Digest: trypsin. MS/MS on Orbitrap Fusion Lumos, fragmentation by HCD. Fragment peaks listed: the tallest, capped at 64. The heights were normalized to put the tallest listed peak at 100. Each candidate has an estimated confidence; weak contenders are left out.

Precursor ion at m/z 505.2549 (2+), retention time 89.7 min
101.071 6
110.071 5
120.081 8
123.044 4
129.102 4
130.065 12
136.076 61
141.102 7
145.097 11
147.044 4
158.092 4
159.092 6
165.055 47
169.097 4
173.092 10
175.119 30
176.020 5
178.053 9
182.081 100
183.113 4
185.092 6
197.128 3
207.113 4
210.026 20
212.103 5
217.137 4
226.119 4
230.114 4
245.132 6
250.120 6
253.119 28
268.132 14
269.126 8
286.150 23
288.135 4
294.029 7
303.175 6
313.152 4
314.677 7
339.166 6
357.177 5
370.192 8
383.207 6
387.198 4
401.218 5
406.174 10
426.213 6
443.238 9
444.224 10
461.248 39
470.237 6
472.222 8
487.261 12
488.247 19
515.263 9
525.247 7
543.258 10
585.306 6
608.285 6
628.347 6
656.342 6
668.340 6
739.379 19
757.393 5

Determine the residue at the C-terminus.
Tyrosine, i.e. Y.

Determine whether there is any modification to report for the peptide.
None to report.

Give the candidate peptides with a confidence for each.
* APSTWLTAY - confident, 99%

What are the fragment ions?
182.08 y1 +Y, 253.12 y2 +A, 169.10 b2 +AP, 357.18 b4 +ST, 543.26 b5 +W, 656.34 b6 +L, 757.39 b7 +T, 339.17 b4-H2O, 525.25 b5-H2O, 739.38 b7-H2O, 141.10 a2, 515.26 a5, 628.35 a6, 383.21 internal-TWL-H2O, 401.22 internal-TWL, 472.22 internal-PSTW, 488.25 internal-STWL, 585.31 internal-PSTWL, 136.08 imm. Y, 159.09 imm. W

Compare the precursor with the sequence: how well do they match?
Taking 505.2531 as the calculated m/z, the error equals +3.6 ppm.

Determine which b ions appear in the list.
b2, b4, b5, b6 and b7.

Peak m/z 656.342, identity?
The ion at m/z 656.342 is b6, corresponding to the first 6 residues (APSTWL), charge 1+.

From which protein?
Complement C3 (C3, P01024), residues 1073 to 1081.